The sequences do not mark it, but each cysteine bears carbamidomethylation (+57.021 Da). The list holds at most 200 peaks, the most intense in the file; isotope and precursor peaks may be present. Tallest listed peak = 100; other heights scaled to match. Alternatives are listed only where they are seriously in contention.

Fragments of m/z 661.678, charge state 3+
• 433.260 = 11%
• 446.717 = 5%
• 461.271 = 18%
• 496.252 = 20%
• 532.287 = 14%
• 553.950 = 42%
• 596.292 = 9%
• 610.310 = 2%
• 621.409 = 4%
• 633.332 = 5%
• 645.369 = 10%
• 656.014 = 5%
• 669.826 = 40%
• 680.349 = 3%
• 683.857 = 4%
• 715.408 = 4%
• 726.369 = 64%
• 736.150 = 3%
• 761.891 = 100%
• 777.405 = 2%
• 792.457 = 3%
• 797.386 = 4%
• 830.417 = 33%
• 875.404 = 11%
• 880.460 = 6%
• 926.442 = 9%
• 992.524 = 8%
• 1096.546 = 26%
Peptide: [-17.0265]-QIVHALFAEVPDRYGER (near certain)
Calculated monoisotopic mass: 1982.0010 Da; Backbone bonds with an ion: 8 of 16; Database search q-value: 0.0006; Residues whose order the peaks leave open: Q1-V3, A8-E9, P11-D12, R13-R17
Assigned peaks: y5 at 680.349, y7 2+ at 446.717, y8 2+ at 496.252, y10 2+ at 596.292, y11 2+ at 669.826, y12 2+ at 726.369, y13 2+ at 761.891, y14 2+ at 830.417, y14 3+ at 553.950, b5 at 532.287, b6 at 645.369, b9 at 992.524, y7-NH3 at 875.404

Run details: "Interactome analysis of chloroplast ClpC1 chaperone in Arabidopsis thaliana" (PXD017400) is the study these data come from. Taxonomy: Arabidopsis thaliana. Experimental condition: material: rosette leaf, StrepTactin affinity eluate. Cleavage enzyme: trypsin. Run on Q Exactive.